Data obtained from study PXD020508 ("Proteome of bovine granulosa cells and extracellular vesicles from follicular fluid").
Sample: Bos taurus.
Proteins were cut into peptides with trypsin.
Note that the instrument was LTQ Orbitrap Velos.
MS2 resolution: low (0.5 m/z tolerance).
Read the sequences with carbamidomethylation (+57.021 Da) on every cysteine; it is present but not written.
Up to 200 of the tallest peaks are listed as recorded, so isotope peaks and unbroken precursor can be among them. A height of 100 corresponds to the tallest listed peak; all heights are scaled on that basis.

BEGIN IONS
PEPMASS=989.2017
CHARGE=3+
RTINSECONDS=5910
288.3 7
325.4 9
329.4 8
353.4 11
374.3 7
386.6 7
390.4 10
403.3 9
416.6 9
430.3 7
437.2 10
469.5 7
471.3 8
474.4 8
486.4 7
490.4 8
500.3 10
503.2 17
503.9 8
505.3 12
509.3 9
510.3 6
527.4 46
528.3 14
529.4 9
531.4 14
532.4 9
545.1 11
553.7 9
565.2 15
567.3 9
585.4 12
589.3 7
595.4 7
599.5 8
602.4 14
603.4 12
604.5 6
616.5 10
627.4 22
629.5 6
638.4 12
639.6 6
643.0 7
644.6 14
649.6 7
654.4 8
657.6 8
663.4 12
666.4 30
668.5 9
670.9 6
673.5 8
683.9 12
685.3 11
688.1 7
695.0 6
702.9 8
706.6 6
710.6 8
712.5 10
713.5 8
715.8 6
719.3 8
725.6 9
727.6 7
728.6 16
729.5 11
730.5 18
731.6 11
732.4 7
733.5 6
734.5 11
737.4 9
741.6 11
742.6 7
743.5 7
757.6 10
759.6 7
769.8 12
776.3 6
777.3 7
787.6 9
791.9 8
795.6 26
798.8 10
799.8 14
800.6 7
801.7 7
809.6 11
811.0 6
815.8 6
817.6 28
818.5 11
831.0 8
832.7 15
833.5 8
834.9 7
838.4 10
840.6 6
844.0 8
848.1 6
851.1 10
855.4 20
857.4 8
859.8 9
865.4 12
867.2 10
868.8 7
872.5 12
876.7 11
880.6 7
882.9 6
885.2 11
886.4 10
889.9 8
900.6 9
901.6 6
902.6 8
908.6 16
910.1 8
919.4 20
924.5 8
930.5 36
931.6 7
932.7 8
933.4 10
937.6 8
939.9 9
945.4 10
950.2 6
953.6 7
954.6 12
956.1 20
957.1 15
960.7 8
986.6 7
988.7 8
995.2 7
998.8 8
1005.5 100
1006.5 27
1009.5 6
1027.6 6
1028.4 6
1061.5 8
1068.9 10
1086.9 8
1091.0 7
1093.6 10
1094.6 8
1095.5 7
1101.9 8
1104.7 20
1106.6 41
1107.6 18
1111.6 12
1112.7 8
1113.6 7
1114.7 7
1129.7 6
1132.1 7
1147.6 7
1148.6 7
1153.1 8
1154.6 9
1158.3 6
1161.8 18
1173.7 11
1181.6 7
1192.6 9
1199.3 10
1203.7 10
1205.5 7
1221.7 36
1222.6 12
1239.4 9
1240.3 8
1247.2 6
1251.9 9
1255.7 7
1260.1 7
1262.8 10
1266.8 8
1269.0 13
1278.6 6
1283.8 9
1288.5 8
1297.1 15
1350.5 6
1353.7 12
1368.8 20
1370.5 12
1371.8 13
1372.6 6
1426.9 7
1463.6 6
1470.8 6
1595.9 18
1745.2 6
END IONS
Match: IFIGNVNNSGLKINLFDTPLETQYVR
Certainty: 99%
Modified residues: none
Molecular formula: C135H213N35O40
Cleavages seen: 15 of 25
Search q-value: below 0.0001
Order not fixed by the main ion series: F2-I3, G4-V6, S9-L11, K12-I13, N14-L15, T22-Q23, Y24-R26
Explained peaks: y8 (1005.5) | b5-H2O (527.4) | y9 (1106.6) | b17++ (930.5) | y10 (1221.7) | y5 (666.4) | y8 isotope (1006.5) | y6 (795.6) | b6-NH3 (627.4) | y19++ (1104.7) | b8-NH3 or y14++ (855.4) | y15++ (919.4) | y11 (1368.8) | y20++ (1161.8) | y9 isotope (1107.6) | y13 (1595.9) | y7 (908.6) | y23++ (1297.1) | b5-H2O isotope (528.3) | b15++ (799.8) | b6 (644.6) | y10 isotope (1222.6) | b11-H2O (1111.6) | b8 (872.5) | y3 (437.2) | y13++ (798.8) | y10-H2O (1203.7) | b11-H2O isotope (1112.7) | y25++ (1426.9) | b3 (374.3) | b11 (1129.7)